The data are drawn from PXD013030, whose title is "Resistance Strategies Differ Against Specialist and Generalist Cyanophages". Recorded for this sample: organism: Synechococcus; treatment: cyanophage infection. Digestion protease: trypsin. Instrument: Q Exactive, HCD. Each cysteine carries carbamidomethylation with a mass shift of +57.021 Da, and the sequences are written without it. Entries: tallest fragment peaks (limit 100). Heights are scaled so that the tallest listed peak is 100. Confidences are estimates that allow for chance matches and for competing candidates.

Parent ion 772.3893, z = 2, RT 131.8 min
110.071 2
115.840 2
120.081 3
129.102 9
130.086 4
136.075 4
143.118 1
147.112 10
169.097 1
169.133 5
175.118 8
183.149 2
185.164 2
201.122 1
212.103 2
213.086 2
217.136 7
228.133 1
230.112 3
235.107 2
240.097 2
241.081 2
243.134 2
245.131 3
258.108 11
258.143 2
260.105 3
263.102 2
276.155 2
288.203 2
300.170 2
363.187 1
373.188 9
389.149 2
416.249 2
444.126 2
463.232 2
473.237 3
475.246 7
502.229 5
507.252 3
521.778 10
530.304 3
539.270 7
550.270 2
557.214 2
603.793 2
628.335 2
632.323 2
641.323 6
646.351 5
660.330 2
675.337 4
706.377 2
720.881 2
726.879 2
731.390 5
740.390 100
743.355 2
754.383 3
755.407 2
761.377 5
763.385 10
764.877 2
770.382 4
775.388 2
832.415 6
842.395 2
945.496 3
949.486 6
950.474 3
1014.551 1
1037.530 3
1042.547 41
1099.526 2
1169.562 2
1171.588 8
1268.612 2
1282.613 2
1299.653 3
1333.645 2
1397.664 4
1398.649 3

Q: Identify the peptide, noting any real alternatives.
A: LMQEPLADQTIER (prob. 0.99)

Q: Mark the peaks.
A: y9+ = 1042.547 | precursor-H2O++ = 763.385 | y9++ = 521.778 | b3+ = 373.188 | y10+ = 1171.588 | y1+ = 175.118 | a2+ = 217.136 | y7+ = 832.415 | y11-H2O++ = 641.323 | b4+ = 502.229 | y6+ = 761.377 | y5+ = 646.351 | b2+ = 245.131 | y11+ = 1299.653 | y8+ = 945.496 | y11-NH3+ = 1282.613 | MQE internal = 389.149 | y5-H2O+ = 628.335

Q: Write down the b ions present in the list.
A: b2, b3 and b4.